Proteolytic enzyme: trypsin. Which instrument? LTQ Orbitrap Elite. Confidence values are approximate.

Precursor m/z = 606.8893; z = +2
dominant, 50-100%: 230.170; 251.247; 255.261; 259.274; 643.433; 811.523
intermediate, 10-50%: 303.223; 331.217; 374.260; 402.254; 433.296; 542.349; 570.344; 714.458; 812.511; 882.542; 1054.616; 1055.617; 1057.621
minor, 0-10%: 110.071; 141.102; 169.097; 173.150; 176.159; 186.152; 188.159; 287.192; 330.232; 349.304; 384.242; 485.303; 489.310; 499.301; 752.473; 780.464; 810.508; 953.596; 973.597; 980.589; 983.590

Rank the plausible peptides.
(tmt)-TAPAPLK(tmt)G (confident, 99%)

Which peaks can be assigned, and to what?
| m/z | ion |
|---|---|
| 433.296 | y2 |
| 643.433 | y4 |
| 811.523 | y6 |
| 331.217 | b1 |
| 402.254 | b2 |
| 570.344 | b4 |
| 384.242 | b2-H2O |
| 303.223 | a1 |
| 374.260 | a2 |
| 542.349 | a4 |
| 230.170 | intact tag |

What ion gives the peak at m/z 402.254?
The ion observed at m/z 402.254 is b2. It represents the first 2 residues (TA), charge 1+.

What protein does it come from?
Uncharacterized protein (MGAL_10B003274, A0A8B6EZW5), residues 281 to 288.

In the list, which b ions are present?
b1, b2 and b4.

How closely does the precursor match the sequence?
With a calculated m/z of 606.8895, the error comes to -0.3 ppm.